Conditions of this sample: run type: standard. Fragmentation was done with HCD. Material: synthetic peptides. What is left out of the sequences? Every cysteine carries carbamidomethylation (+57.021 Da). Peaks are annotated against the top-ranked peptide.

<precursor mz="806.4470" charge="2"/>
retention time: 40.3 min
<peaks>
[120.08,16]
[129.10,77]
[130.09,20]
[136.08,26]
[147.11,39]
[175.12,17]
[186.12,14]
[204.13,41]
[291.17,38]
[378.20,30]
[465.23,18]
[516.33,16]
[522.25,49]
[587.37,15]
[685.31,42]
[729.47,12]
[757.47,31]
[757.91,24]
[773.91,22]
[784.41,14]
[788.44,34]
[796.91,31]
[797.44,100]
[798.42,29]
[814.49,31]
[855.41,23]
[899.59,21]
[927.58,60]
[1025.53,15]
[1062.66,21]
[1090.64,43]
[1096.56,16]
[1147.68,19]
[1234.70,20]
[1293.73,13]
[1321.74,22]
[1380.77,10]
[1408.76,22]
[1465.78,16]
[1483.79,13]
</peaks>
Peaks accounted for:
m/z 147.11: y1
m/z 204.13: y2
m/z 291.17: y3
m/z 378.20: y4
m/z 465.23: y5
m/z 522.25: y6
m/z 685.31: y7
m/z 855.41: y9
m/z 1025.53: y11
m/z 1096.56: y12
m/z 516.33: b4
m/z 587.37: b5
m/z 757.47: b7
m/z 814.49: b8
m/z 927.58: b9
m/z 1090.64: b10
m/z 1147.68: b11
m/z 1234.70: b12
m/z 1321.74: b13
m/z 1408.76: b14
m/z 1465.78: b15
m/z 129.10: y1-H2O
m/z 130.09: y1-NH3
m/z 186.12: y2-H2O
m/z 729.47: a7
m/z 1293.73: a13
m/z 797.44: p-H2O^2
m/z 120.08: F immonium
m/z 136.08: Y immonium
Shortlist: {"RVFIAGLGLYGSSSGK": "almost certain, 99%"}
Modified residues: none
Explained intensity: 79%
Cleavages seen: 11 of 15
Precursor neutral mass: 1610.879 Da